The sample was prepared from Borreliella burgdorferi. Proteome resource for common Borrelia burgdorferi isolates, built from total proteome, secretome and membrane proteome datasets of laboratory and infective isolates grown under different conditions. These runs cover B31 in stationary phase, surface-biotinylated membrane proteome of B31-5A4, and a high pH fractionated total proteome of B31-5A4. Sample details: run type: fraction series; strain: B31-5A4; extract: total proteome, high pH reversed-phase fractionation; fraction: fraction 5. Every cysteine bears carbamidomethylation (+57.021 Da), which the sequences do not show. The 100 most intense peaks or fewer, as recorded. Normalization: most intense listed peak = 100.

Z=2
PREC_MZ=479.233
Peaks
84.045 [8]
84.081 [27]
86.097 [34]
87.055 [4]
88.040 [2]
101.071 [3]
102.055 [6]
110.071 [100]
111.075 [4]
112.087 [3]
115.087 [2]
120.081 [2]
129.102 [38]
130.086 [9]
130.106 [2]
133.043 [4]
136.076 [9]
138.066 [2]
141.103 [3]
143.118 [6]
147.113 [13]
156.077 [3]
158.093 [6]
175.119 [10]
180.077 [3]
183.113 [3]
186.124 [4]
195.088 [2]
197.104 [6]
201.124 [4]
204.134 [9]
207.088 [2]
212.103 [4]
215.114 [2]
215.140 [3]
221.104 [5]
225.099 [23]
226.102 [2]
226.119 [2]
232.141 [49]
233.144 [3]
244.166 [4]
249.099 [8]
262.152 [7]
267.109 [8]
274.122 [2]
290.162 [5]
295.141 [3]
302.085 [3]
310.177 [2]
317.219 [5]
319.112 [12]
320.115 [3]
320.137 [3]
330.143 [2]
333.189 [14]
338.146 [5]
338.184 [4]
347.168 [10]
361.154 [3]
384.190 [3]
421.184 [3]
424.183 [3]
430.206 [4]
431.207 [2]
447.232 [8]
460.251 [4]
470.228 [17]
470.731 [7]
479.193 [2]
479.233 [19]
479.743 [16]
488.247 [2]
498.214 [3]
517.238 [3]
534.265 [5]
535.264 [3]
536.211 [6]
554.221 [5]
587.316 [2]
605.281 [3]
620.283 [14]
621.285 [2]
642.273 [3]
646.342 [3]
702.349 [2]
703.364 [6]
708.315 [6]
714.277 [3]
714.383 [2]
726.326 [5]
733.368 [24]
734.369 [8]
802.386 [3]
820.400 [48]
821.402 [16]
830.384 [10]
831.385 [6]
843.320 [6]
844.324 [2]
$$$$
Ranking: not identified